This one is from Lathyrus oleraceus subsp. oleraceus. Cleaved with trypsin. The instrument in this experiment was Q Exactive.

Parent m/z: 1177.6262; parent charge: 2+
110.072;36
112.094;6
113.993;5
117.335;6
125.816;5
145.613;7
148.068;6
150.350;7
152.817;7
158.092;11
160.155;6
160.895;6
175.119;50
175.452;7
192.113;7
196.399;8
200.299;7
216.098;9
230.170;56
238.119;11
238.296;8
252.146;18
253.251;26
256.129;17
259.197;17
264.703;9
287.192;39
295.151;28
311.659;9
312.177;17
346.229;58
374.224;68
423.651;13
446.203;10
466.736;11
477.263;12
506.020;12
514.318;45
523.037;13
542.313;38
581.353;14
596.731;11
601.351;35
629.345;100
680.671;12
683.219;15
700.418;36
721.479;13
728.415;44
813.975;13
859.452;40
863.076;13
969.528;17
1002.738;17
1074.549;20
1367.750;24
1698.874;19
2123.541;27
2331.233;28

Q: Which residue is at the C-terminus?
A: Arginine (R)

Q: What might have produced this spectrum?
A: [+229.1629]-GSPASVMQSAAAVNTATGLVHR (0.99)

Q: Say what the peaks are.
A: imm H 110.07, y1-NH3 158.09, y1 175.12, int. QS 216.10, whole tag 230.17, int. SPA-H2O 238.12, int. SPA 256.13, a1 259.20, b1 287.19, y2-NH3 295.15, y2 312.18, a2 346.23, b2 374.22, a4 514.32, b4 542.31, y5 581.35, a5 601.35, b5 629.35, a6 700.42, b6 728.42, b7 859.45, b9 1074.55, y14 1367.75

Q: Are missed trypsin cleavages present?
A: Missed cleavages: none.

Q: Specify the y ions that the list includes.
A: y1, y2, y5 and y14.

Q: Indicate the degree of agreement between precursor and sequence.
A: Theory gives m/z 1177.6260; the error is then +0.1 ppm.

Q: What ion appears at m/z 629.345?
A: The identity of the m/z 629.345 peak is b5: the first 5 residues (GSPAS), charge 1+.